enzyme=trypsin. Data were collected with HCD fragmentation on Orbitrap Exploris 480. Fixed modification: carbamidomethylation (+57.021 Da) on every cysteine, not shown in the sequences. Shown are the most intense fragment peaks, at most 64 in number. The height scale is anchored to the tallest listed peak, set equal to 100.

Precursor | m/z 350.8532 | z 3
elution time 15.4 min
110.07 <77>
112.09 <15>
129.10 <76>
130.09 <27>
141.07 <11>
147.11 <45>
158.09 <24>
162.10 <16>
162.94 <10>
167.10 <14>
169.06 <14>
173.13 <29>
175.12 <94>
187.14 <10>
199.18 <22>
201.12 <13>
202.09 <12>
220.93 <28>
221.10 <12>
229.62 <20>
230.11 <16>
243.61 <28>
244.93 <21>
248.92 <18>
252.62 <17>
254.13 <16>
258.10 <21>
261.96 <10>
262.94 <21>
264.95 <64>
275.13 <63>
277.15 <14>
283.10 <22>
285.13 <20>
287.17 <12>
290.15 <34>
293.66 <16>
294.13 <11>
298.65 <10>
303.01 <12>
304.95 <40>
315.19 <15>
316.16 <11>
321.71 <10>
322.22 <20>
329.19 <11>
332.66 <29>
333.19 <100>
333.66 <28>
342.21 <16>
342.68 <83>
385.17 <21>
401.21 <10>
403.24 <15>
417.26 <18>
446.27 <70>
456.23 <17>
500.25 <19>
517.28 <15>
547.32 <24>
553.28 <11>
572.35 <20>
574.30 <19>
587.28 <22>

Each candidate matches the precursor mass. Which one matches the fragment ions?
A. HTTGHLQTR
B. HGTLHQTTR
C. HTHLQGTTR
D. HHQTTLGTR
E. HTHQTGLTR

Option: D; peptide: HHQTTLGTR. The b and y ion matches total 1 for A, 1 for B, 1 for C, 8 for D and 4 for E.

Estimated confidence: 0.99
Matched peaks:
| m/z | ion |
|---|---|
| 110.07 | immonium H |
| 112.09 | immonium R-17 |
| 158.09 | y1-17 |
| 167.10 | y3^2 |
| 175.12 | y1 |
| 202.09 | b3^2 |
| 243.61 | b4-18^2 |
| 252.62 | b4^2 |
| 275.13 | b2 |
| 316.16 | y3-17 |
| 333.19 | y3 |
| 385.17 | b3-18 |
| 446.27 | y4 |
| 547.32 | y5 |
| 587.28 | b5-18 |